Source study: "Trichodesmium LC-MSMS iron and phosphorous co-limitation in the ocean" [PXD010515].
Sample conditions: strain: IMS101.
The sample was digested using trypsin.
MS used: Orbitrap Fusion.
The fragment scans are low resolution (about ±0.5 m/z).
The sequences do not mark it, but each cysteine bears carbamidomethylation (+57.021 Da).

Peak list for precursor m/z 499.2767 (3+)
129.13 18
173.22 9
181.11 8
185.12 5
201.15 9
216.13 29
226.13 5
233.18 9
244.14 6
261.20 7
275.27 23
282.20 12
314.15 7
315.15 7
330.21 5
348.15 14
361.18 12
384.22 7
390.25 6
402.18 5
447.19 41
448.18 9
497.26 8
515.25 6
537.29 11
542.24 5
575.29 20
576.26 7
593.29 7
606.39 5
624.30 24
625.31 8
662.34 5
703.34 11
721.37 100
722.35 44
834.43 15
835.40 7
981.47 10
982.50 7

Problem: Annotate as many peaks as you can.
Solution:
b2 216.13
y2 275.27
b3 315.15
y6(2+) 361.18
b4-18 384.22
y3 390.25
b4 402.18
b5-18 497.26
b5 515.25
y4 537.29
y5-18 606.39
y5 624.30
y5 iso1 625.31
b6 662.34
y6-18 703.34
y6 721.37
y6 iso1 722.35
y7 834.43
y7 iso1 835.40
y8 981.47
y8 iso1 982.50

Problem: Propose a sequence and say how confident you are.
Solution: SQVSLFLPSFDKK, confident, 99%